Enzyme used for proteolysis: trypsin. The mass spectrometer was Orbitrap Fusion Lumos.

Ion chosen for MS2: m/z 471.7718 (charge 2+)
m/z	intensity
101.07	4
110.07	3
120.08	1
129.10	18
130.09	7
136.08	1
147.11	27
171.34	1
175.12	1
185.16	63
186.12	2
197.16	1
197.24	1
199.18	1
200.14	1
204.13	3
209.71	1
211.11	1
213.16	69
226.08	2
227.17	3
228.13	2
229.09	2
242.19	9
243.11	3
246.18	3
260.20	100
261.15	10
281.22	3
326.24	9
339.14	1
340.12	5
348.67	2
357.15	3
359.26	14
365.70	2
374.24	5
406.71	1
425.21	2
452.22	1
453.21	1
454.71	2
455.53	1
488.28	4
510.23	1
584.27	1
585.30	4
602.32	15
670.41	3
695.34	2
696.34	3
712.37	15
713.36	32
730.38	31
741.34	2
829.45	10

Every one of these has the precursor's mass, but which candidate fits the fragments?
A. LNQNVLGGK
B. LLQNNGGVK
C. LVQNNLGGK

C
Totals of matched b and y ions: 6 for A, 4 for B and 10 for C.

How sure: 0.99
Annotation: 101.07 is immonium Q; 129.10 is y1-H2O; 130.09 is y1-NH3; 147.11 is y1; 185.16 is a2; 186.12 is y2-H2O; 200.14 is internal VQ-CO; 204.13 is y2; 213.16 is b2; 228.13 is internal VQ; 229.09 is internal NN; 243.11 is internal QN; 261.15 is y3; 357.15 is internal QNN; 365.70 is y7²⁺; 374.24 is y4; 406.71 is y8-NH3²⁺; 488.28 is y5; 585.30 is y6-NH3; 602.32 is y6; 713.36 is y7-NH3; 730.38 is y7; 829.45 is y8